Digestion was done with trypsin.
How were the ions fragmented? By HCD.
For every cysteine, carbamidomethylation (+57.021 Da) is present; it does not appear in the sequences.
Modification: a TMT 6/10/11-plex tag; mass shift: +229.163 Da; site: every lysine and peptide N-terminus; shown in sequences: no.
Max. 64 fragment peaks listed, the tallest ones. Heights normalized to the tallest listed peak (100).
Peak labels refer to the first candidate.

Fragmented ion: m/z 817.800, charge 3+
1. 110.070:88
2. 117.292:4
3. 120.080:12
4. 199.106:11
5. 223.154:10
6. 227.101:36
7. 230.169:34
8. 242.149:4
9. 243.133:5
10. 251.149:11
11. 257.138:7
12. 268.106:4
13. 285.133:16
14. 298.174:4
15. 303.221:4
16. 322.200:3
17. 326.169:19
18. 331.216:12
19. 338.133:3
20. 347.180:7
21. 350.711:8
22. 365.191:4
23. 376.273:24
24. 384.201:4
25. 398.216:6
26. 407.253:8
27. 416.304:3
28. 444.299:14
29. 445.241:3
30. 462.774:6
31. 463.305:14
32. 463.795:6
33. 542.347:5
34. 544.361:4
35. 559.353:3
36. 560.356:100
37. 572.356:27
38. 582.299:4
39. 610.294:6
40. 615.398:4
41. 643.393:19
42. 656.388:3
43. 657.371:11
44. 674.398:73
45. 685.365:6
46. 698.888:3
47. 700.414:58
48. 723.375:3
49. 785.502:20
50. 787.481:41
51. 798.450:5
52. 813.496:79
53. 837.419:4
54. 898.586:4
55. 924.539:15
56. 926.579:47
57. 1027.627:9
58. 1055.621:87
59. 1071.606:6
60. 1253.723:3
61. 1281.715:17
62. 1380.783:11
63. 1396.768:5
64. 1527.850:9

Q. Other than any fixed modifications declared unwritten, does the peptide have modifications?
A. None to report.

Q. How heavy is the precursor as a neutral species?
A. 2450.378 Da, obtained as 3 × (m/z − 1.00728).

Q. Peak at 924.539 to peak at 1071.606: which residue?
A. Peak-to-peak difference 147.067; matches phenylalanine (F), residue mass 147.068.

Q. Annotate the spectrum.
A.
376.27 → y1
463.31 → y2
560.36 → y3
674.40 → y4
787.48 → y5
924.54 → y6
462.77 → y6++
1071.61 → y7
1396.77 → y10
698.89 → y10++
331.22 → b1
444.30 → b2
572.36 → b3
643.39 → b4
700.41 → b5
813.50 → b6
926.58 → b7
1055.62 → b8
1281.72 → b10
1380.78 → b11
1527.85 → b12
542.35 → y3-H2O
656.39 → y4-H2O
657.37 → y4-NH3
303.22 → a1
416.30 → a2
544.36 → a3
615.40 → a4
785.50 → a6
898.59 → a7
1027.63 → a8
1253.72 → a10
199.11 → int(EP-CO)
223.15 → int(HL-CO)
227.10 → int(EP)
242.15 → int(LQ)
243.13 → int(LE)
251.15 → int(HL)
257.14 → int(FH-CO)
285.13 → int(FH)
326.17 → int(PEV)
365.19 → int(HLN)
384.20 → int(VFH)
398.22 → int(FHL)
610.29 → int(PEVFH)
723.38 → int(PEVFHL)
110.07 → immonium H
120.08 → immonium F
230.17 → tag ion

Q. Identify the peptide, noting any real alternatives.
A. TLQAGLLEPEVFHLNPSK (99%)

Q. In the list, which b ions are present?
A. b1, b2, b3, b4, b5, b6, b7, b8, b10, b11 and b12.

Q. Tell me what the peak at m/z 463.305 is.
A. It is y2 at m/z 463.305: the last 2 residues (SK), charge 1+.

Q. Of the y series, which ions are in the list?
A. y1, y2, y3, y4, y5, y6, y7 and y10.